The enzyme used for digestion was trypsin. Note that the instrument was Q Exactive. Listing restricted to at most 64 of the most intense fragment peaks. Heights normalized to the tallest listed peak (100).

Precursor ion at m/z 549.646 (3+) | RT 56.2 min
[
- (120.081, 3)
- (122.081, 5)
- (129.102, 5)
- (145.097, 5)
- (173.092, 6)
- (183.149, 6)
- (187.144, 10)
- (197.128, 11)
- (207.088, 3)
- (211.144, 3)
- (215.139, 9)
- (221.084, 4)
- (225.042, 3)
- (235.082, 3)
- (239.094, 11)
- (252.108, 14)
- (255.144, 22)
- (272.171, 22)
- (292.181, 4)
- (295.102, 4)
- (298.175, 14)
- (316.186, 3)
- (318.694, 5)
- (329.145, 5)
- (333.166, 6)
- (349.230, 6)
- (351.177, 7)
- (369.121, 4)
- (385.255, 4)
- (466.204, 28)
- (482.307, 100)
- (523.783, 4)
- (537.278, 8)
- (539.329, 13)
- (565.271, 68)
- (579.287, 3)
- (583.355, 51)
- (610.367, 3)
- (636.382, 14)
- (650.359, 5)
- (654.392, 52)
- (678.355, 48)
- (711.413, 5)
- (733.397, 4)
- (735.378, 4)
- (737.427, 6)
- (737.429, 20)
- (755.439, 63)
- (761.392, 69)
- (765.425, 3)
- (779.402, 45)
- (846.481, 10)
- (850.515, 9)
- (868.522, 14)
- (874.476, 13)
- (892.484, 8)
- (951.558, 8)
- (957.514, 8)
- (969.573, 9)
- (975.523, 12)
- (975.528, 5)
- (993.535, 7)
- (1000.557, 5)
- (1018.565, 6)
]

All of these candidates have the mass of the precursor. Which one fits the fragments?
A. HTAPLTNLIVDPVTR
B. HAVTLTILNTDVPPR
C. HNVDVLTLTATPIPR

(C)
Matched fragment ions of the b and y series: 2 for A, 2 for B and 17 for C.

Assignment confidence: 0.99
Peaks accounted for: 482.307 y4 | 761.392 b7-H2O | 565.271 b5 | 755.439 y7 | 654.392 y6 | 583.355 y5 | 678.355 b6 | 779.402 b7 | 466.204 b4 | 255.144 y2-NH3 | 272.171 y2 | 737.429 y7-H2O | 252.108 b2 | 636.382 y6-H2O | 298.175 internal TLT-H2O | 868.522 y8 | 874.476 b8-H2O | 197.128 internal LT-H2O | 187.144 internal LT-CO | 969.573 y9 | 215.139 internal LT | 850.515 y8-H2O | 892.484 b8 | 951.558 y9-H2O | 537.278 a5 | 993.535 b9 | 351.177 b3 | 173.092 internal TA | 333.166 b3-H2O | 183.149 internal PI-CO | 650.359 a6 | 975.528 b9-H2O | 318.694 y6-H2O^2 | 145.097 internal TA-CO | 329.145 internal NVD | 385.255 y3 | 292.181 y5^2 | 523.783 b10-H2O^2 | 316.186 internal TLT | 235.082 b2-NH3 | 211.144 internal PI